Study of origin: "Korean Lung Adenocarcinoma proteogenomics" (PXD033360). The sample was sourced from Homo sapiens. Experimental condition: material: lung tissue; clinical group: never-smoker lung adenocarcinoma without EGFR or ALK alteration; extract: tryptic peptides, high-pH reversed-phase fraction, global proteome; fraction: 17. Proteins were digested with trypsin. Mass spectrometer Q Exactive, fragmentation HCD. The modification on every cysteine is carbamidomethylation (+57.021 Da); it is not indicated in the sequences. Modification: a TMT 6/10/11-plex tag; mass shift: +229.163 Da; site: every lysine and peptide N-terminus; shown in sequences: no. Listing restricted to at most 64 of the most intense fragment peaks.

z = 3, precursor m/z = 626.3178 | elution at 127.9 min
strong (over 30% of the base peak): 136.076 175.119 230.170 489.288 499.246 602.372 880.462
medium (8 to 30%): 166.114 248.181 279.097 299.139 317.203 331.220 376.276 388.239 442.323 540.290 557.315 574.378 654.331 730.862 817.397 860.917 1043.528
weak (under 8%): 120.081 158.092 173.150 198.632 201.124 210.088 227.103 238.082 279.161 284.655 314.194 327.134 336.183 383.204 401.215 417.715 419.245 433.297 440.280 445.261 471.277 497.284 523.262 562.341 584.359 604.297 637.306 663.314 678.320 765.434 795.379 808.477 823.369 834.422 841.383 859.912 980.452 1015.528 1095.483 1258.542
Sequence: SATLYDYYNPERR, 99%
Elemental formula: C81[13C]4H126N21[15N]O26 | Theoretical neutral mass: 1875.9318 Da | Share of listed intensity explained: 75% | Bond coverage: 11 of 12 | Observed mass: 1875.932 Da | Specificity: one end was not made by the enzyme | Order taken from the database: P10-E11
Assigned peaks:
136.076  imm(Y)
158.092  y1-NH3
166.114  y2(2+)
175.119  y1
227.103  int(PE)
230.170  cleaved tag
279.097  int(YD)
279.161  y4(2+)
299.139  int(YY-CO)
314.194  y2-NH3
317.203  b1
327.134  int(YY)
331.220  y2
336.183  y5(2+)
383.204  int(PER)
388.239  b2
417.715  y6(2+)
471.277  b3-H2O
489.288  b3
499.246  y7(2+)
540.290  y4-NH3
557.315  y4
574.378  a4
584.359  b4-H2O
602.372  b4
654.331  y5-NH3
765.434  b5
817.397  y6-NH3
834.422  y6
880.462  b6
980.452  y7-NH3
1015.528  a7
1043.528  b7
1095.483  y8-NH3
1258.542  y9-NH3